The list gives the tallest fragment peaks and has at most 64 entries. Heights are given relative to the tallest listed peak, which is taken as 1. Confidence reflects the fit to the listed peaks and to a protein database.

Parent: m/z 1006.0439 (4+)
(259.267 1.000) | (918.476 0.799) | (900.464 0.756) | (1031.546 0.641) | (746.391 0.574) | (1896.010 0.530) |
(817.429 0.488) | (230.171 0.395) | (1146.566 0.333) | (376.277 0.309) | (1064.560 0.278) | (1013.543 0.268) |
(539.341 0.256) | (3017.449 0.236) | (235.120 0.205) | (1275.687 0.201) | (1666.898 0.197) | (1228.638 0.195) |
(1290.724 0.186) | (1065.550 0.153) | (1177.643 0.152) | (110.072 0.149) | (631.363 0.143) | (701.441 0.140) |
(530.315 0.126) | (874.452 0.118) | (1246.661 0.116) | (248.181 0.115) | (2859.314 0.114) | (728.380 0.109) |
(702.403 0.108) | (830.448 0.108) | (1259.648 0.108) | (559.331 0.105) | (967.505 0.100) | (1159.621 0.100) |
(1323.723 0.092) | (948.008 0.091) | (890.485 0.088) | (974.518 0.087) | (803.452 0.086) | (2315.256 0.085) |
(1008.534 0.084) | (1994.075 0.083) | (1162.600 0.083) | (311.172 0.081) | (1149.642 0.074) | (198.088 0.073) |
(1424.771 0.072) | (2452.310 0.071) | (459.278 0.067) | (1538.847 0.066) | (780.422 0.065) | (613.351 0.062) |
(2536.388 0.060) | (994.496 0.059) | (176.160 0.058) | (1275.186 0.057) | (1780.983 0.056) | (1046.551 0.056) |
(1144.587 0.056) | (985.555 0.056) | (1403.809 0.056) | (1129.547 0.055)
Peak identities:
* 918.48 = b8
* 900.46 = b8-H2O
* 746.39 = b6
* 817.43 = b7
* 230.17 = intact tag
* 1146.57 = y8
* 376.28 = y1
* 1013.54 = b9-H2O
* 539.34 = y2
* 235.12 = internal-PH
* 1228.64 = b11-H2O
* 110.07 = imm. H
* 631.36 = b5
* 530.32 = b4
* 1246.66 = b11
* 728.38 = b6-H2O
* 702.40 = y3
* 1259.65 = y9
* 1159.62 = b10
* 890.49 = a8
* 974.52 = y6
* 803.45 = y4
* 2315.26 = y16
* 2452.31 = y17
* 459.28 = b3
* 613.35 = b5-H2O
* 2536.39 = b20
* 1275.19 = y18++
* 1129.55 = y8-NH3
Interpretation: [TMT6plex]-AGTATDATIQSLLPHLEK[TMT6plex]DDILIDGGNTYYK[TMT6plex] (confidence 90%)
Mods: a TMT 6/10/11-plex tag on the N-terminus, a TMT 6/10/11-plex tag on K18 and a TMT 6/10/11-plex tag on K31
Formula: C171[13C]12H293N40[15N]3O57
Calculated monoisotopic mass: 4020.1664 Da
Share of listed intensity explained: 53%
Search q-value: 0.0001
Protein: 6-phosphogluconate dehydrogenase, NADP(+)-dependent, decarboxylating (gndA, P80859)
Protein positions: 76-106
Species: Bacillus subtilis
Precursor neutral mass: 4020.146 Da
Order taken from the database: A1-T3, I9-Q10, L16-D20, D24-G25, G26-N27

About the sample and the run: The biological material was derived from Bacillus subtilis PY79. Sample details: strain: PY79; material: mature spores; extract: high pH reversed-phase peptide fraction; fraction: 5. Cleavage enzyme: trypsin. Measured on Orbitrap Fusion.